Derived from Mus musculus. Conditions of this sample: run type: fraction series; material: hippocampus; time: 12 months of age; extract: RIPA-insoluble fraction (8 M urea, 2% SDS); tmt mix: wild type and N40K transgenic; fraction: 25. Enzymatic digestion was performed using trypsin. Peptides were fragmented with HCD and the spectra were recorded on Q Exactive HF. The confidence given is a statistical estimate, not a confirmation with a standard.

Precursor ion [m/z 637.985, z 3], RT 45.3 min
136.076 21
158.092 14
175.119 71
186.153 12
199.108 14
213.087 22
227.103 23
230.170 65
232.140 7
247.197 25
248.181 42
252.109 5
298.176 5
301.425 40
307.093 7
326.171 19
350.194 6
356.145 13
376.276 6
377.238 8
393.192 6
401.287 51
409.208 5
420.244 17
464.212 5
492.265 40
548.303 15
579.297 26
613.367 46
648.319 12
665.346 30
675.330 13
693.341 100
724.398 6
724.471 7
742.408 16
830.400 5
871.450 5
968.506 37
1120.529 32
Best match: [TMT6plex]-FDSNHNPEEPDIIR
Reliability: 0.99
Chemical formula: C80[13C]4H127N22[15N]O28
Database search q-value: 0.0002
Protein: Erbin (Erbin, Q80TH2)
Residues: 943-956
Protein's organism: Mus musculus
Observed mass: 1910.933 Da
Residues the ladder does not order: P10-D11
Assignments:
  175.119 y1
  401.287 y3
  613.367 y5
  742.408 y6
  871.450 y7
  968.506 y8
  377.238 b1
  492.265 b2
  579.297 b3
  693.341 b4
  830.400 b5
  158.092 y1-NH3
  724.398 y6-H2O
  675.330 b4-H2O
  464.212 b6-NH3++
  665.346 a4
  199.108 int. PE-CO
  213.087 int. PD
  227.103 int. PE
  252.109 int. NH
  326.171 int. PDI
  356.145 int. PEE
  230.170 cleaved tag